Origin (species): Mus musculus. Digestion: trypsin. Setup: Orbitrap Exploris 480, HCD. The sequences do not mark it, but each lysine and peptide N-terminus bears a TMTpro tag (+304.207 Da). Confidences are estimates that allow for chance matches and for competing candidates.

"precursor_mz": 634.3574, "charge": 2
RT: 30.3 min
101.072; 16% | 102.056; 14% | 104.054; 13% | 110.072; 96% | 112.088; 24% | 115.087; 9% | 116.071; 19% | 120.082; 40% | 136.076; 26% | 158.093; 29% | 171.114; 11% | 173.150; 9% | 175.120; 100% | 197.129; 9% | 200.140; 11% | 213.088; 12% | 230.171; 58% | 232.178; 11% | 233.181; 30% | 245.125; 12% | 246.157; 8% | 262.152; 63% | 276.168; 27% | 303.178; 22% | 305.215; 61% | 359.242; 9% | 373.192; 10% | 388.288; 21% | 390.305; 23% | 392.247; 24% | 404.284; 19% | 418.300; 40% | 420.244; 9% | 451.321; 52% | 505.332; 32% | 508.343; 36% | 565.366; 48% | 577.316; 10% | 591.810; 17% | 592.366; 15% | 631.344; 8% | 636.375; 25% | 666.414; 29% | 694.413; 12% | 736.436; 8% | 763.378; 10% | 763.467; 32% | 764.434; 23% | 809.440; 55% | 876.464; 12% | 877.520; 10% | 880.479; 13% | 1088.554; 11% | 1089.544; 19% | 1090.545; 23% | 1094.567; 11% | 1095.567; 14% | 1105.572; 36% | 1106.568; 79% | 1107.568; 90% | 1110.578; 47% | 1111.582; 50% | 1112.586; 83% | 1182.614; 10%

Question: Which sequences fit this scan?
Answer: SLMQLESR 0.99

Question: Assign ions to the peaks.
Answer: y1 (175.120); y2 (262.152); y6 (763.378); y7 (876.464); b1 (392.247); b2 (505.332); b3 (636.375); b4 (764.434); b5 (877.520); y1-NH3 (158.093); y2-NH3 (245.125); y6-H2O^2+ (373.192); a4 (736.436); Imm-Q (101.072); Imm-E (102.056); Imm-M (104.054); Imm-R-NH3 (112.088); tag ion (305.215)

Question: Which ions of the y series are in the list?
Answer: y1, y2, y6 and y7.

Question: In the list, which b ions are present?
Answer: b1, b2, b3, b4 and b5.

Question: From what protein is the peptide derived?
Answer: Exonuclease 3'-5' domain-containing protein 2 (Exd2, Q8VEG4), residues 603 to 610.